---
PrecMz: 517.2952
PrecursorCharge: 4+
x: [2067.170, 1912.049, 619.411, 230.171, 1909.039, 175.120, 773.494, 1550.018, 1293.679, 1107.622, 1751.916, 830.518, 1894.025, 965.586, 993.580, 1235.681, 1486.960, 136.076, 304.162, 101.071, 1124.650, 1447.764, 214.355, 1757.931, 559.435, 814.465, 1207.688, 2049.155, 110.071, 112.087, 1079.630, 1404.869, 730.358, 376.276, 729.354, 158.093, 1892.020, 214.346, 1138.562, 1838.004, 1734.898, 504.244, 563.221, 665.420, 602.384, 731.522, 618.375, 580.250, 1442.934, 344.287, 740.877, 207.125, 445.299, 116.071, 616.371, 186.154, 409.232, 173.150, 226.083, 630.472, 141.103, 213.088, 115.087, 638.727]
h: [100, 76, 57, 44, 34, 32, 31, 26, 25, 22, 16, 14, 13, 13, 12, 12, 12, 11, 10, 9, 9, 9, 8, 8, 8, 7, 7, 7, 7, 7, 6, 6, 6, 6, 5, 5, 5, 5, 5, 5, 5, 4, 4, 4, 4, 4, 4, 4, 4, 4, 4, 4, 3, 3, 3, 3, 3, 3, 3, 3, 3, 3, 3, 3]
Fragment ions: 175.120: y1; 619.411: y3; 1293.679: y9; 773.494: b3; 830.518: b4; 993.580: b5; 1107.622: b6; 1235.681: b7; 1447.764: b9; 158.093: y1-NH3; 602.384: y3-NH3; 814.465: y5-NH3; 559.435: a1; 630.472: a2; 965.586: a5; 1079.630: a6; 1207.688: a7; 101.071: imm Q; 112.087: imm R-NH3; 136.076: imm Y; 230.171: whole tag
Hits: {"(+229.16)-K(+229.16)ADGYNQPDSK(+229.16)R": 0.99}
Molecular formula: C81[13C]12H151N22[15N]3O27
Calculated monoisotopic mass: 2065.1525 Da
Error: -0.4 ppm
Intensity explained: 43%
Cleavages seen: 7 of 11
Order not fixed by the main ion series: K1-D3, P8-D9, S10-K11

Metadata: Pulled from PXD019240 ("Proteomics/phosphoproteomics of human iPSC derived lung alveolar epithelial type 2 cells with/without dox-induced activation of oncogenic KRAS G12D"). Sample species: Homo sapiens. Recorded for this sample: strain: iPSC line with NKX2-1 GFP and SFTPC tdTomato reporters; material: iPSC-derived alveolar epithelial type 2 cells; genotype: doxycycline-inducible KRAS G12D in AAVS1; extract: whole proteome; tmt mix: doxycycline vs vehicle. Enzyme: trypsin. Which instrument? Q Exactive HF-X. Note that fragments of known charge are reported as if singly charged.